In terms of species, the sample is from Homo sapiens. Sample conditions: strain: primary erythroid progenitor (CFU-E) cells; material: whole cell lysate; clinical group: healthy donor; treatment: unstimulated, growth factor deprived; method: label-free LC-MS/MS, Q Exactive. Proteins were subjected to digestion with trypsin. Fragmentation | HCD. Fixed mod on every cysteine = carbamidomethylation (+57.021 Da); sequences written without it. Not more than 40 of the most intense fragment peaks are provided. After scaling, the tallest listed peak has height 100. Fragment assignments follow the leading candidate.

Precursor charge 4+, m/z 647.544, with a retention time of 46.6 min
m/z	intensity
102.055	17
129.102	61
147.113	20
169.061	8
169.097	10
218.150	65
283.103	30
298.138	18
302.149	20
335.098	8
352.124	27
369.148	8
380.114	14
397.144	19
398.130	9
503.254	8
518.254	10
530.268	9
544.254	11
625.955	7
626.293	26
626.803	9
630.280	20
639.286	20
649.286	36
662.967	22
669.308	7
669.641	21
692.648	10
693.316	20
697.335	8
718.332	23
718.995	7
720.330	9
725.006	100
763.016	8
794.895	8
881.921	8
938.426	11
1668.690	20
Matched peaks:
147.113,y1
218.150,y2
518.254,y6
718.332,y8
794.895,y16(2+)
530.268,y16(3+)
938.426,y19(2+)
625.955,y19(3+)
692.648,y21(3+)
725.006,y22(3+)
763.016,y23(3+)
129.102,y1-H2O
630.280,y7-NH3
169.061,b2-H2O
283.103,b3-H2O
397.144,b4-H2O
398.130,b4-NH3
102.055,a1
169.097,PA internal
298.138,PAE internal
Possible peptides:
#1 EGNNPAEN[+0.9840]GDAKTDQAQKAEGAGDAK, probability 0.85
Mods: deamidation on N8; Backbone bonds with an ion: 9 of 25; Protein match: Non-histone chromosomal protein HMG-17 (HMGN2, P05204); Residues: 65-90; Neutral mass: 2586.147 Da; Residues the ladder does not order: E1-N3, A6-E7, N8-D10, A11-K18, A19-E20, G21-D24